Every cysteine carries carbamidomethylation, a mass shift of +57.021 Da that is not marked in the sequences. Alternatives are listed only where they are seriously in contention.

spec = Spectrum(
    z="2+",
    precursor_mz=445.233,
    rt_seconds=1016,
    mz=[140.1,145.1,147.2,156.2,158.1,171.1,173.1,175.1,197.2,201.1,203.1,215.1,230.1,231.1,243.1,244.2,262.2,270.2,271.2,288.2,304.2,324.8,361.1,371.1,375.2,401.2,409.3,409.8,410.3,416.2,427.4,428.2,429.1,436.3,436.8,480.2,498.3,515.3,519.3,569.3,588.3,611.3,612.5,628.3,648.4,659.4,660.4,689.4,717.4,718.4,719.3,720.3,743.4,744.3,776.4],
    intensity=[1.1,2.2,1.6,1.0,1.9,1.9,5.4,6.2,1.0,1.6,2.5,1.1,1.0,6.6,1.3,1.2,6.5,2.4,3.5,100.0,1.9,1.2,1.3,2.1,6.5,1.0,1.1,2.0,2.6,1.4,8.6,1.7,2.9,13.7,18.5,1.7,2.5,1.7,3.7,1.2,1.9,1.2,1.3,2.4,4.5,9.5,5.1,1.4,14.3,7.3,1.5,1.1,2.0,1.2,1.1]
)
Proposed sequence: ATDQVIDK (prob. 99%)
Intensity explained: 58%
Bonds covered: 5 of 7
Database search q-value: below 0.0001
Identified fragments: a2 = 145.1, b2 = 173.1, y2 = 262.2, b3-H2O = 270.2, b3 = 288.2, y3 = 375.2, y7^2 = 409.8, parent-H2O^2 = 436.3, b5-NH3 = 498.3, b6 = 628.3, y6 = 717.4, y6 13C = 718.4

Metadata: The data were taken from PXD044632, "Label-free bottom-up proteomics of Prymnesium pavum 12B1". The material is from Prymnesium parvum. Recorded for this sample: strain: 12B1; material: lyophilized cell pellet; extract: tryptic peptides (urea/SDS lysate). Proteins were subjected to digestion with trypsin. Instrument: Orbitrap Fusion (fragmentation by CID). Fragment m/z values are accurate only to about 0.5.